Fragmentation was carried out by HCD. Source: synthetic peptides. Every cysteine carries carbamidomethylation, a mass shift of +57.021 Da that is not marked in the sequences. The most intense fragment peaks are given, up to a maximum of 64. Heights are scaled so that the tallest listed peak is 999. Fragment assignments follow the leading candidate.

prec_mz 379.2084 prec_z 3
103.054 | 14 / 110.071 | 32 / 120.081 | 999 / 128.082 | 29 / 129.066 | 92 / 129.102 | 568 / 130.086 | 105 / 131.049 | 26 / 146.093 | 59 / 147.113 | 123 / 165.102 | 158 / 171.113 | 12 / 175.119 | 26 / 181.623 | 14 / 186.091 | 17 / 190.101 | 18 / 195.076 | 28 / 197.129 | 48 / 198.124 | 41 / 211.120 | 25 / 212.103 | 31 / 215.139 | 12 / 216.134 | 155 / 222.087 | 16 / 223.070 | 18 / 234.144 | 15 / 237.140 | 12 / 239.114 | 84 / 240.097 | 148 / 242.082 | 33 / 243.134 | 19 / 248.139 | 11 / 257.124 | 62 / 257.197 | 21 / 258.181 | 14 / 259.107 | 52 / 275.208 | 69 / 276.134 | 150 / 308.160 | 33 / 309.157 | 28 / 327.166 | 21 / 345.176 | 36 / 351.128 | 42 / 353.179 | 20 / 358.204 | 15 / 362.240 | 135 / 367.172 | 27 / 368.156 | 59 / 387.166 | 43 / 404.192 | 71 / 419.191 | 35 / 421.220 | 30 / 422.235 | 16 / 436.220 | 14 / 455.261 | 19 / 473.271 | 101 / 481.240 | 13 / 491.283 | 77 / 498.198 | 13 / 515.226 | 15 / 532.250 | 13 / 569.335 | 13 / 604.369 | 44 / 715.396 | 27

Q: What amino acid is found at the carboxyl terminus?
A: Lysine, i.e. K.

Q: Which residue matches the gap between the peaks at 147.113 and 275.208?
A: Taking the difference yields 128.095, in agreement with lysine (K), residue mass 128.095.

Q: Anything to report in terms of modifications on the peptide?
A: No, none.

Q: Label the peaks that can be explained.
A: y(1) = 147.113, y(2) = 275.208, y(3) = 362.240, y(3)^2+ = 181.623, y(4) = 491.283, y(5) = 604.369, b(2) = 276.134, b(3) = 404.192, b(4) = 532.250, y(1)-H2O = 129.102, y(1)-NH3 = 130.086, y(2)-H2O = 257.197, y(2)-NH3 = 258.181, y(4)-H2O = 473.271, y(4)-H2O^2+ = 237.140, y(6)-NH3 = 715.396, y(6)-NH3^2+ = 358.204, y(7)-NH3^2+ = 422.235, b(2)-NH3 = 259.107, b(3)-NH3 = 387.166, b(4)-NH3 = 515.226, a(2) = 248.139, int(SK-H2O) = 198.124, int(LE-CO) = 215.139, int(SK) = 216.134, int(LE) = 243.134, int(QQ) = 257.124, int(ESK-H2O) = 327.166, int(ESK) = 345.176, imm(F) = 120.081

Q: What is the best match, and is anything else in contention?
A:
- FQQQLESKK | firm, 99%

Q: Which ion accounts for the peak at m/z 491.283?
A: m/z: 491.283 | Ion: y(4) | Description: the last 4 residues (ESKK), charge 1+

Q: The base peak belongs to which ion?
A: At m/z 120.081 the ion is imm(F), which denotes the immonium ion of phenylalanine.